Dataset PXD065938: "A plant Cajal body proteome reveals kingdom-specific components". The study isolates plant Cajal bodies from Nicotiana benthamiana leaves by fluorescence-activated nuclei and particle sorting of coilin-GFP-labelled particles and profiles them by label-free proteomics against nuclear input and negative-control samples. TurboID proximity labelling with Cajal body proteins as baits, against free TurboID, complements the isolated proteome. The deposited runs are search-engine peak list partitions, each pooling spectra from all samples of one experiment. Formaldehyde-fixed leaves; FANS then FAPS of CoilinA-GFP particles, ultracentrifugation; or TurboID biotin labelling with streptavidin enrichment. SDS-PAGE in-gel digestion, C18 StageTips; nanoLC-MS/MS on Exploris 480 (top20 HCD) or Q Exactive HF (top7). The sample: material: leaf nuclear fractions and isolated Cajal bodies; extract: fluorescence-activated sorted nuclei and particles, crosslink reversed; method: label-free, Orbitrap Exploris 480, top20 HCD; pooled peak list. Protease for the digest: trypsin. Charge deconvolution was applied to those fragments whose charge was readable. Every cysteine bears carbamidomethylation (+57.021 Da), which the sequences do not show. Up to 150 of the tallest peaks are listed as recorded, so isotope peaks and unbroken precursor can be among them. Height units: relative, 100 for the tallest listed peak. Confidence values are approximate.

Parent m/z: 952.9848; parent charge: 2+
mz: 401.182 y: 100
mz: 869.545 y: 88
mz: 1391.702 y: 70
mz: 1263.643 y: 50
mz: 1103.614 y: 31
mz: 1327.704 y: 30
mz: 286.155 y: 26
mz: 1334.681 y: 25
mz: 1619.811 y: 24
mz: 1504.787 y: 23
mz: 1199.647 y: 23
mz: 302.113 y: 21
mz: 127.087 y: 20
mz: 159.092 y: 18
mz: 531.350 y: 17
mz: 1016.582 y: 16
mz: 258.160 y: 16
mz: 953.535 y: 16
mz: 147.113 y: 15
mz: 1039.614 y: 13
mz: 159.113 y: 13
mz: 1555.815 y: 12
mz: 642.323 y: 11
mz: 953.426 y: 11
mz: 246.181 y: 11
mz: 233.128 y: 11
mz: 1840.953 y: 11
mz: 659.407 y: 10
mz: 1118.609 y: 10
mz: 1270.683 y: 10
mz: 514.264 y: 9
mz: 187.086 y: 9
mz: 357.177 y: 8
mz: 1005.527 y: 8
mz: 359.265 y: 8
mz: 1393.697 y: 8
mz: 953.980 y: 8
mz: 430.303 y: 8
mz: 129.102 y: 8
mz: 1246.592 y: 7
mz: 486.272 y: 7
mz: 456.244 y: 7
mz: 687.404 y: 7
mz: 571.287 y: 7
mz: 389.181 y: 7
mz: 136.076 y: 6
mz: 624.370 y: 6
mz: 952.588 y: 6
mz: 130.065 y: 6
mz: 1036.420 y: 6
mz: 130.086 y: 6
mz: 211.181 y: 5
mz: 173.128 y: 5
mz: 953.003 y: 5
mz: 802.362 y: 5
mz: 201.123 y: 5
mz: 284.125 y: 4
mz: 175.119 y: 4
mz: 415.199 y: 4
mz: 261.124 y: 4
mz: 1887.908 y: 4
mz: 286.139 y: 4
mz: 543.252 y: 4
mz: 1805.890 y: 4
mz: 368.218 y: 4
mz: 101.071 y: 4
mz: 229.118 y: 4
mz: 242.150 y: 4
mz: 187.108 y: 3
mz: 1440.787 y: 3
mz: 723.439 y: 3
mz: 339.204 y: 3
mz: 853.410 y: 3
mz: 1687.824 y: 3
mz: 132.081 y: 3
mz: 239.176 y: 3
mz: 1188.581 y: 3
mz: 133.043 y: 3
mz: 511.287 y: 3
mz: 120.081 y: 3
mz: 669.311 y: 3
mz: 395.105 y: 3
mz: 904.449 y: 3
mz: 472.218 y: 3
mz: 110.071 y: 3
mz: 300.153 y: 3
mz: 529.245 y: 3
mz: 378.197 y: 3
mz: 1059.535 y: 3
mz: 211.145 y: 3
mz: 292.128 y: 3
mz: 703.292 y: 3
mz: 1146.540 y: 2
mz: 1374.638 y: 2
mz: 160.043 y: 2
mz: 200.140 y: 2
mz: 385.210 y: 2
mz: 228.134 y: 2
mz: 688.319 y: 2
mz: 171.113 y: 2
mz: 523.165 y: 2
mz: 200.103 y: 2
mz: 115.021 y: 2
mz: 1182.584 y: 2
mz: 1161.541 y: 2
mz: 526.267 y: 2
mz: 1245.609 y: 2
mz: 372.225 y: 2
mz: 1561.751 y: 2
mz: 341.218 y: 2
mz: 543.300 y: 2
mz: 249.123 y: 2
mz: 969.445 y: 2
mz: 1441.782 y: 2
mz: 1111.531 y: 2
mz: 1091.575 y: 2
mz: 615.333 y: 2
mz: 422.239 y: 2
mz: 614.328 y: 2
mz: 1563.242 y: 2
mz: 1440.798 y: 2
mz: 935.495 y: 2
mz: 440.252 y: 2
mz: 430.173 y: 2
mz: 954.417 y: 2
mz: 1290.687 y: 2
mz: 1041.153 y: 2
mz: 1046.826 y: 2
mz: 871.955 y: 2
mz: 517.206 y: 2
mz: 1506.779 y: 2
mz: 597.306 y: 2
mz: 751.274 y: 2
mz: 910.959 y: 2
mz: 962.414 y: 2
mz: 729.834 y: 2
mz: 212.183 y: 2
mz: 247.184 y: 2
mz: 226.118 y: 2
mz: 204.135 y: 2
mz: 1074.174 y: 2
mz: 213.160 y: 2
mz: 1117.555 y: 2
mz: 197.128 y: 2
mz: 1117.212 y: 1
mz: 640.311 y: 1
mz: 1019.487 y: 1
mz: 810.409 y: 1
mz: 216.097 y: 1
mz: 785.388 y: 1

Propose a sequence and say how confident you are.
VWDLGACSM[Oxidation]PLQTALVK (99%)

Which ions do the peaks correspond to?
imm(Q): 101.071
y(1)-H2O: 129.102
y(1)-NH3: 130.086
imm(C(cam)): 133.043
y(1): 147.113
imm(W): 159.092
internal LG: 171.113
internal DL-CO: 201.123
internal PL: 211.145
internal LV: 213.160
internal DL: 229.118
internal LQ: 242.150
y(2): 246.181
y(2) iso1: 247.184
a(2): 258.160
internal DLG: 286.139
b(2): 286.155
internal WD: 302.113
internal PLQ: 339.204
internal DLGA: 357.177
y(3): 359.265
internal CSM[Oxidation]: 395.105
b(3): 401.182
internal WDL: 415.199
y(4): 430.303
internal PLQT: 440.252
internal WDLG: 472.218
a(4): 486.272
internal PLQTA: 511.287
b(4): 514.264
y(5): 531.350
y(10)-H2O(2+): 543.300
b(5): 571.287
a(6): 614.328
internal PLQTAL: 624.370
b(6): 642.323
y(6): 659.407
b(7): 802.362
y(15)(2+): 810.409
y(8): 869.545
y(9)-CH4SO: 952.588
y(9): 1016.582
b(9): 1036.420
y(10)-CH4SO: 1039.614
y(10): 1103.614
y(11)-CH4SO: 1199.647
y(11): 1263.643
y(12)-CH4SO: 1270.683
y(13)-CH4SO: 1327.704
y(12): 1334.681
y(13): 1391.702
y(14)-CH4SO: 1440.787
y(14)-CH4SO iso1: 1441.782
y(14): 1504.787
y(15)-CH4SO: 1555.815
y(15): 1619.811
y(16): 1805.890

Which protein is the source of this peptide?
Protein TOPLESS-like (LOC104243280, A0A1U7Y468, Nicotiana sylvestris), residues 396 to 412 (shared; other genes: 2).

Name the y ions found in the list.
y1, y2, y3, y4, y5, y6, y8, y9, y10, y11, y12, y13, y14, y15 and y16.

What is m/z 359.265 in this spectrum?
m/z 359.265 is due to y(3), that is, the last 3 residues (LVK), charge 1+.